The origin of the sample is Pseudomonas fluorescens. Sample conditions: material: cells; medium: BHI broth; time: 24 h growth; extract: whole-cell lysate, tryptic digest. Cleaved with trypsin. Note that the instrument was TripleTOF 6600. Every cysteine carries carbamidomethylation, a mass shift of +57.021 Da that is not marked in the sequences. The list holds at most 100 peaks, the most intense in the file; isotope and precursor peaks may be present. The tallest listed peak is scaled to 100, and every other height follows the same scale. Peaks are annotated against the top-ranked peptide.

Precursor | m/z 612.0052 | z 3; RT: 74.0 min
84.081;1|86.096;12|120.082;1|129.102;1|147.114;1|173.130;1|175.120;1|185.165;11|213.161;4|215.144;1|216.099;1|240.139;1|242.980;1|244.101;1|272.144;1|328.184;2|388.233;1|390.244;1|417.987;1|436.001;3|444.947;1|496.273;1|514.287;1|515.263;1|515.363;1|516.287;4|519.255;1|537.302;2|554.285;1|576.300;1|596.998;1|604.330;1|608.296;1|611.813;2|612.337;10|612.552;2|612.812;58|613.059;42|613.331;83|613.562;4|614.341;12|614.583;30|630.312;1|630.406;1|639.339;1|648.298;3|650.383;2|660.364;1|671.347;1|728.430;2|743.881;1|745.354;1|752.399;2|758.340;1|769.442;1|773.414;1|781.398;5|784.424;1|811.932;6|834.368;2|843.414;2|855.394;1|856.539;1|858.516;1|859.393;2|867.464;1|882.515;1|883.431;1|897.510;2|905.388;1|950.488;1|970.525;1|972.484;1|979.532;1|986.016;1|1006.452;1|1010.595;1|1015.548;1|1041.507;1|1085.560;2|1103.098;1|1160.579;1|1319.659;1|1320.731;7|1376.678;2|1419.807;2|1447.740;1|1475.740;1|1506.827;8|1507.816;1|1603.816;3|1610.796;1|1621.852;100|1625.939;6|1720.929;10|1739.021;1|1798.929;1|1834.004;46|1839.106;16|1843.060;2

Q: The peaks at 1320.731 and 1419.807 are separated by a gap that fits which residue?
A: Subtraction gives 99.076, which matches the residue mass of valine (V) (99.068).

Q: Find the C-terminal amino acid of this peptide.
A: That is lysine (K).

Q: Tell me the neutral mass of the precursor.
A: That works out to 1832.994 Da: (m/z − 1.00728) × 3.

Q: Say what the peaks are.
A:
ion	m/z
y1 +K	147.114
y5	537.302
y6 +L	650.383
y9 +TDI	979.532
y12 +GQR	1320.731
y13 +V	1419.807
y14 +S	1506.827
y15 +D	1621.852
y16 +V	1720.929
b2 +LV	213.161
b3 +D	328.184
b5 +SV	514.287
y1-H2O	129.102
y15-H2O	1603.816
b5-H2O	496.273
a2	185.165
prec	1834.004
imm. K-NH3	84.081
imm. L/I	86.096
imm. F	120.082

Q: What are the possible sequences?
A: {"LVDSVGQRTDILFSGVK": "99%"}

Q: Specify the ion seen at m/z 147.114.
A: The peak at m/z 147.114 is assigned to y1, which represents the last residue (K), charge 1+.

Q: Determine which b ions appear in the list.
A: b2, b3 and b5.

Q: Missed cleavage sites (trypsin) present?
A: 1 in total, after R8.

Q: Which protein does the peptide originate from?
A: Outer-membrane lipoprotein carrier protein (lolA, C3JY57), residues 168 to 184.